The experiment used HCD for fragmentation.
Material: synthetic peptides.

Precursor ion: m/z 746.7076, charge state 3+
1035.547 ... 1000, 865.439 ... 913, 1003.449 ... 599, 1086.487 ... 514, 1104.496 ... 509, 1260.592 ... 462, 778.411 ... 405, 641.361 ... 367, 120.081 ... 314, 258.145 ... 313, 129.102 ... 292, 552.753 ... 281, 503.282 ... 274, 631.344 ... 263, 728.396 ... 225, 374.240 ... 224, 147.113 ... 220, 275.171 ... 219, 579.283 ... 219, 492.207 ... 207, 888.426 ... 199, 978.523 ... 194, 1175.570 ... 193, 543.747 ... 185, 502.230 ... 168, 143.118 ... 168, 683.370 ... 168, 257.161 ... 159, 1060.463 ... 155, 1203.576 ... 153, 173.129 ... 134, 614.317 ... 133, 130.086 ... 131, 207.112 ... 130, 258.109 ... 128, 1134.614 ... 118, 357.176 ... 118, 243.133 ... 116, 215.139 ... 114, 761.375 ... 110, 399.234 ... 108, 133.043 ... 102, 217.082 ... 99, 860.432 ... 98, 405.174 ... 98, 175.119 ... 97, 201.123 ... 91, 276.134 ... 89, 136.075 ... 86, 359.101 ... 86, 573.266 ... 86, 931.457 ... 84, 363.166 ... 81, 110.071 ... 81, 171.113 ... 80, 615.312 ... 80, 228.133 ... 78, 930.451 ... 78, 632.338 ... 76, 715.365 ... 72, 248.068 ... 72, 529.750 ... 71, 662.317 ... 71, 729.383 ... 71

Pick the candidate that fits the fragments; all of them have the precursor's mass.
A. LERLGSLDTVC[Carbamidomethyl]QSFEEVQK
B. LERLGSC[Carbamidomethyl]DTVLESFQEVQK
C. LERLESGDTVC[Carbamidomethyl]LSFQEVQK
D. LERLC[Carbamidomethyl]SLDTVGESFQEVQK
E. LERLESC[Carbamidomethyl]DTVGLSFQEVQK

E, peptide LERLESC[Carbamidomethyl]DTVGLSFQEVQK. b and y ions that find a matching peak: 6 for A, 9 for B, 13 for C, 9 for D and 21 for E.

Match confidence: 99%
Peak labels: 147.113 y1, 275.171 y2, 374.240 y3, 503.282 y4, 631.344 y5, 778.411 y6, 865.439 y7, 978.523 y8, 1035.547 y9, 1134.614 y10, 243.133 b2, 399.234 b3, 641.361 b5, 728.396 b6, 888.426 b7, 1003.449 b8, 502.230 b8^2, 1104.496 b9, 552.753 b9^2, 1203.576 b10, 1260.592 b11, 129.102 y1-H2O, 130.086 y1-NH3, 257.161 y2-H2O, 258.145 y2-NH3, 614.317 y5-NH3, 761.375 y6-NH3, 1086.487 b9-H2O, 543.747 b9-H2O^2, 215.139 a2, 860.432 a7, 1175.570 a10, 143.118 internal GL-CO, 171.113 internal GL, 173.129 internal TV-CO, 201.123 internal TV, 217.082 internal ES, 228.133 internal VQ, 248.068 internal SC[Carbamidomethyl], 258.109 internal QE, 276.134 internal FQ, 357.176 internal QEV, 363.166 internal SFQ, 405.174 internal FQE, 492.207 internal SFQE, 120.081 imm(F), 133.043 imm(C(cam))